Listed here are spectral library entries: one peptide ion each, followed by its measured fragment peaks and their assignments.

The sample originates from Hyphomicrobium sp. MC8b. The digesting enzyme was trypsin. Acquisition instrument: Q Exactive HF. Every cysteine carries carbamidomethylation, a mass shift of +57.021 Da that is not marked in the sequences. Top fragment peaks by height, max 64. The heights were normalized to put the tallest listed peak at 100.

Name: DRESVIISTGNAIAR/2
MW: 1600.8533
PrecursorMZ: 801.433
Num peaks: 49
120.081 7
129.102 12
157.133 4
158.091 4 y1-NH3
175.119 60 y1
207.112 15
213.086 6
213.860 9
229.129 6 y2-NH3
235.108 5
246.155 6 y2
255.109 33 b2-NH3
272.134 12 b2
285.181 5
342.190 15
373.181 12 a3
384.148 13 b3-NH3
453.173 12
471.180 13 b4-NH3
543.294 6
552.236 12
601.333 6 y6
622.315 5 b12++
700.356 15 b6
702.391 6 y7
735.405 11 y14-NH3++
743.920 100 y14++
761.919 5
779.413 8
786.435 7
786.921 5
789.417 38 y8
792.429 27 p-H2O++
792.926 37 p-NH3++
813.439 17 b7
900.477 4 b8
902.507 37 y9
1015.593 37 y10
1114.636 15 y11
1172.593 4 b11
1173.583 5
1201.683 23 y12
1215.625 6 a12
1243.617 14 b12
1328.737 5
1330.727 23 y13
1399.740 15 a14
1427.746 6 b14
1428.725 5
Probability correct: 0.99